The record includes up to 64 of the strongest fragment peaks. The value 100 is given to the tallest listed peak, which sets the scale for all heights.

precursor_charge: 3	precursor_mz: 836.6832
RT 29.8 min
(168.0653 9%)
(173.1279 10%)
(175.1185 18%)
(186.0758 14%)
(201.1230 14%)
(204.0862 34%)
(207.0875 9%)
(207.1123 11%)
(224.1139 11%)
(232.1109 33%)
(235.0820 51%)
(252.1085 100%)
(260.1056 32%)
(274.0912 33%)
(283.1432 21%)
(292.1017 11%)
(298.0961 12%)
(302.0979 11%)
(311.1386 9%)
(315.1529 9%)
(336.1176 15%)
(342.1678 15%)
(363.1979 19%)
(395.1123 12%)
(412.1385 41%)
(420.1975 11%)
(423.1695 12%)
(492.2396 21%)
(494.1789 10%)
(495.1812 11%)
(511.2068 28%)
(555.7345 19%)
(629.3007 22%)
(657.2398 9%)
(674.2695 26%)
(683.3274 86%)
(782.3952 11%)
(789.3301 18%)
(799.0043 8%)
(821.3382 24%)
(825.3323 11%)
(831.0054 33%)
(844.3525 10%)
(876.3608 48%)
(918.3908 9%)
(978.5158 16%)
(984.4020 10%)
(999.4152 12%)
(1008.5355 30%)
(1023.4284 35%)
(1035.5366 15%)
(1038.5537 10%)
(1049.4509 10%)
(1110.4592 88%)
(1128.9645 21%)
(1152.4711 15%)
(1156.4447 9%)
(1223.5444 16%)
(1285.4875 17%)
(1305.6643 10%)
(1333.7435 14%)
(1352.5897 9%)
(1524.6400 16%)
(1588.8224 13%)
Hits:
1) NHC[Carbamidomethyl]VYFYGDEISFSC[Carbamidomethyl]HETSR, probability 99%
Monoisotopic mass: 2507.0270 Da
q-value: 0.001
Residues the ladder does not order: N1-H2, G8-D9, T18-S19
Identified fragments: 175.1185 (y1), 363.1979 (y3), 492.2396 (y4), 629.3007 (y5), 315.1529 (y5^2), 789.3301 (y6), 876.3608 (y7), 1023.4284 (y8), 1110.4592 (y9), 555.7345 (y9^2), 1223.5444 (y10), 1352.5897 (y11), 1524.6400 (y13), 844.3525 (y14^2), 999.4152 (y16^2), 1128.9645 (y18^2), 252.1085 (b2), 412.1385 (b3), 511.2068 (b4), 674.2695 (b5), 821.3382 (b6), 984.4020 (b7), 1156.4447 (b9), 1285.4875 (b10), 235.0820 (b2-17), 395.1123 (b3-17), 494.1789 (b4-17), 657.2398 (b5-17), 224.1139 (a2), 831.0054 (precursor-17^3), 173.1279 (internal-IS-28), 201.1230 (internal-IS), 232.1109 (internal-C[Carbamidomethyl]V-28), 260.1056 (internal-C[Carbamidomethyl]V), 283.1432 (internal-YF-28), 298.0961 (internal-HC[Carbamidomethyl]), 302.0979 (internal-GDE), 311.1386 (internal-YF), 336.1176 (internal-YGD), 423.1695 (internal-C[Carbamidomethyl]VY)

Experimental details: Recorded for this sample: material: plasma. Peptides were produced with trypsin as the protease. Spectra were acquired by HCD fragmentation.